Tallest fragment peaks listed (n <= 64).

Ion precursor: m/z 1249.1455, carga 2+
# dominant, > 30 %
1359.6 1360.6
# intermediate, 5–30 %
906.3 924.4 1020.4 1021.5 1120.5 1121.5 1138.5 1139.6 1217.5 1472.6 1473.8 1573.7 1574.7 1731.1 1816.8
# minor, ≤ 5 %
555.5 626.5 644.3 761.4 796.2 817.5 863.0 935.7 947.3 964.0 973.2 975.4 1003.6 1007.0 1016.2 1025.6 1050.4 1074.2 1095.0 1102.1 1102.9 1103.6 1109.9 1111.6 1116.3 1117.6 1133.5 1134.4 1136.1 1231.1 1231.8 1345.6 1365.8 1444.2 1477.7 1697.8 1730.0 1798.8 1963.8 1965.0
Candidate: YASLVM(+15.99)SGVTLPELGYTQEVVPK
Reliability: 0.99
Modifications: oxidation on M6
Elemental formula: C113H181N25O36S
Calculated mass: 2496.2822 Da
Precursor mass error: -2.3 ppm
Intensity explained: 77%
Bond coverage: 9 of 22
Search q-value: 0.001
Precursor neutral mass: 2496.276 Da
Residues whose order the peaks leave open: Y1-V5, G8-V9, P12-E13, G15-Y16, T17-K23
Marked peaks: 906.3 -> b(9)-18; 924.4 -> b(9); 1020.4 -> y(9); 1025.6 -> b(10); 1116.3 -> y(10)-17; 1120.5 -> b(11)-18; 1121.5 -> b(11)-18 iso1; 1133.5 -> y(10); 1134.4 -> y(10) iso1; 1138.5 -> b(11); 1139.6 -> b(11) iso1; 1217.5 -> b(12)-18; 1359.6 -> y(12); 1360.6 -> y(12) iso1; 1472.6 -> y(13); 1477.7 -> b(14); 1573.7 -> y(14); 1574.7 -> y(14) iso1; 1697.8 -> b(16); 1730.0 -> y(16); 1816.8 -> y(17); 1963.8 -> y(18)

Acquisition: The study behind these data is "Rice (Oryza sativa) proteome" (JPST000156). Species sampled: Oryza sativa. Tryptic digests of cultured rice cell proteins, optionally fractionated by SCX or IEF; nanoLC-MS/MS on an LTQ Orbitrap hybrid ion trap-orbitrap. The sample: material: undifferentiated cultured cells; extract: tryptic digest. Peptides were generated by digestion with trypsin. Spectra from LTQ Orbitrap. Fragments were measured at unit resolution, so match them within 0.5 m/z.